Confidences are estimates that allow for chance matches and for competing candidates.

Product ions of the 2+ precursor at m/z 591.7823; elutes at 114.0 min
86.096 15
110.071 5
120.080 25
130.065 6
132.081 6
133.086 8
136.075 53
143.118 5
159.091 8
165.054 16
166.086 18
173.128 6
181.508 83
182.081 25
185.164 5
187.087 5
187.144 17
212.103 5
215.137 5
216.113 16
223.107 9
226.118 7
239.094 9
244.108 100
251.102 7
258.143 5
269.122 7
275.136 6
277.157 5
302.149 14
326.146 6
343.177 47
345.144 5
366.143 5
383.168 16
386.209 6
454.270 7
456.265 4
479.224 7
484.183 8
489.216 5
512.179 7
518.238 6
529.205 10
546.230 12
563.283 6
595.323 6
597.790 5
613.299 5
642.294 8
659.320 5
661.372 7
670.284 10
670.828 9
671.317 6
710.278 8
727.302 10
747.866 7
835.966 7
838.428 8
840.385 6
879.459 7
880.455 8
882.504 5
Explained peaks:
| m/z | ion |
|---|---|
| 182.081 | y1 |
| 345.144 | y2 |
| 670.284 | y5 |
| 727.302 | y6 |
| 840.385 | y7 |
| 244.108 | b2 |
| 343.177 | b3 |
| 456.265 | b4 |
| 838.428 | b8 |
| 710.278 | y6-NH3 |
| 216.113 | a2 |
| 212.103 | int. PN |
| 269.122 | int. GPN |
| 326.146 | int. PNN |
| 383.168 | int. GPNN |
| 86.096 | L/I immonium |
| 136.075 | Y immonium |
| 159.091 | W immonium |
Candidate: GWVLGPNNYY
P(correct): 99%
Elemental formula: C57H75N13O15; Monoisotopic mass: 1181.5506 Da; Error: -0.4 ppm; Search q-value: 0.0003; Source protein: 26S proteasome non-ATPase regulatory subunit 8 (PSMD8, P48556); Location: 307-316; Cleavage: one end was not made by the enzyme; Order not fixed by the main ion series: G1-W2, P6-N8

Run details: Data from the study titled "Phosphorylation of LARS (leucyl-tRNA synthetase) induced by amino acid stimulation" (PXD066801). The sample was taken from Homo sapiens. The study asks which post-translational modifications leucyl-tRNA synthetase (LARS) acquires when cells are stimulated with amino acids, linked to its lysosomal, mTORC1-activating role. FLAG-tagged LARS expressed in HEK293T cells was affinity-purified after 24 h amino acid starvation or after 1 h amino acid restimulation, and the LARS gel band was analysed for phosphorylation. Conditions of this sample: strain: HEK293T; material: cells; genotype: overexpression of FLAG-tagged LARS; extract: anti-FLAG affinity purification, in-gel digest of LARS band. Enzyme: trypsin. Data acquired on Orbitrap Eclipse.